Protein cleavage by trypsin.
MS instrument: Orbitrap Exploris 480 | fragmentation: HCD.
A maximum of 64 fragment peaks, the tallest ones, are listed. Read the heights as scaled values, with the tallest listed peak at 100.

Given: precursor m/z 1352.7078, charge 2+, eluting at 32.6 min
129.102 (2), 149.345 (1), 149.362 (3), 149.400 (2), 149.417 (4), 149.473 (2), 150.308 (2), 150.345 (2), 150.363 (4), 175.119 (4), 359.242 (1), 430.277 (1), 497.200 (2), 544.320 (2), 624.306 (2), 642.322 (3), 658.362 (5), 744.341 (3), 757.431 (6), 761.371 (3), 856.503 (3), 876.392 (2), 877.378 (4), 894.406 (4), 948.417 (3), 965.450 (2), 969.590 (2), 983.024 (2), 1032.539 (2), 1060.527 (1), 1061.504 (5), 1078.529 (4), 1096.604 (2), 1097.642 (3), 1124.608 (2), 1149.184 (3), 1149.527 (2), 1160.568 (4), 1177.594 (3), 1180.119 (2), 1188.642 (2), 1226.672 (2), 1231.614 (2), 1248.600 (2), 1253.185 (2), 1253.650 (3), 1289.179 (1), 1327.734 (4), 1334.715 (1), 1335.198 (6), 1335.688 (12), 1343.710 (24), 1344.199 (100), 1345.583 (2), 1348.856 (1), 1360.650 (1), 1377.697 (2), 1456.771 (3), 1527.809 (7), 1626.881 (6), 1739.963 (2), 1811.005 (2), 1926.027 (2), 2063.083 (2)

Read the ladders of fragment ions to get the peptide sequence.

The precursor ion (m/z 1352.7078, charge 2+) has a neutral mass of 2703.401 Da.

We read the y series from the C-terminus, starting from water plus a proton (19.018):
y1 175.119: +156.101 = R
y3 359.242: +184.123 = possibly A + L/I (order not shown)
y4 430.277: +71.035 = A
y5 544.320: +114.043 = N
y6 658.362: +114.042 = N
y7 757.431: +99.069 = V
y8 856.503: +99.072 = V
y9 969.590: +113.087 = L/I
y10 1097.642: +128.052 = Q
y12 1327.734: +230.092 = possibly E + T, or M + V (order not shown)
y13 1456.771: +129.037 = E
y14 1527.809: +71.038 = A
y15 1626.881: +99.072 = V
y16 1739.963: +113.082 = L/I
y17 1811.005: +71.042 = A
y18 1926.027: +115.022 = D
y19 2063.083: +137.056 = H
Remaining mass between the last y ion and MH+: 641.33 = a gap, not read here

b ladder (N-terminus first), start = proton (1.007):
b(n) 642.322: +641.315 = a gap, not read here
b(n) 894.406: +252.084 = possibly D + H (order not shown)
b(n) 965.450: +71.044 = A
b(n) 1078.529: +113.079 = L/I
b(n) 1177.594: +99.065 = V

These singly charged ions give only part of the sequence: <641.315>HDALVAE<230.092>QLVVNNA<184.123>R. L is written for L/I.

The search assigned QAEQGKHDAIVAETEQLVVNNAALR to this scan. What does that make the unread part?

641.315 = QAEQGK (calculated 641.313)
230.092 = TE (calculated 230.090)
184.123 = AL (calculated 184.121)
The whole peptide comes to 2703.394 Da, against 2703.401 measured.

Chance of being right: 0.99
Peaks accounted for:
y1 175.12
y3 359.24
y4 430.28
b5-NH3 497.20
y5 544.32
b6-H2O 624.31
b6 642.32
y6 658.36
y7 757.43
b7-H2O 761.37
y8 856.50
b8-H2O 876.39
b8-NH3 877.38
b8 894.41
b9-NH3 948.42
b9 965.45
y9 969.59
b10-H2O 1060.53
b10-NH3 1061.50
b10 1078.53
y10 1097.64
y21^2 1124.61
b11-NH3 1160.57
b11 1177.59
y22-NH3^2 1180.12
y22^2 1188.64
b12-NH3 1231.61
y12 1327.73
prec-H2O^2 1343.71
prec-NH3^2 1344.20
b13-NH3 1360.65
y13 1456.77
y14 1527.81
y15 1626.88
y16 1739.96
y17 1811.01
y18 1926.03
y19 2063.08